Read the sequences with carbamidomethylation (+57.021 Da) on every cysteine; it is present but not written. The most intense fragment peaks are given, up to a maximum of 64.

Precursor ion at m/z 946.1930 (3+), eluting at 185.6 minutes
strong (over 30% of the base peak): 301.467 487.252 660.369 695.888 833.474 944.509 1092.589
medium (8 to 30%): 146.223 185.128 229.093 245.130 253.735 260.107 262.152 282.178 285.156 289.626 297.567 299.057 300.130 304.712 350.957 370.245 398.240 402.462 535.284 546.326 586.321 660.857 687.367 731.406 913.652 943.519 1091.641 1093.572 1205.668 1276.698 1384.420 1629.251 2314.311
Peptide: ALGGVGPVDLLVNNAAVALMQPFLEVTK (prob. 90%)
Theoretical neutral mass: 2835.5568 Da | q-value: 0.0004
Annotation: {"y7": 833.474, "y9": 1092.589, "y11": 1276.698, "b2": 185.128, "b5": 398.240, "b12": 1091.641, "b13": 1205.668, "y8-H2O": 943.519, "y8-NH3": 944.509, "a5": 370.245, "internal-NNA": 300.130, "internal-PFLE": 487.252, "internal-PFLEV": 586.321, "internal-PFLEVT": 687.367}

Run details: Sample species: Sus scrofa domesticus. Digestion was done with trypsin. The measurements used Q Exactive HF as the mass spectrometer and HCD for fragmentation.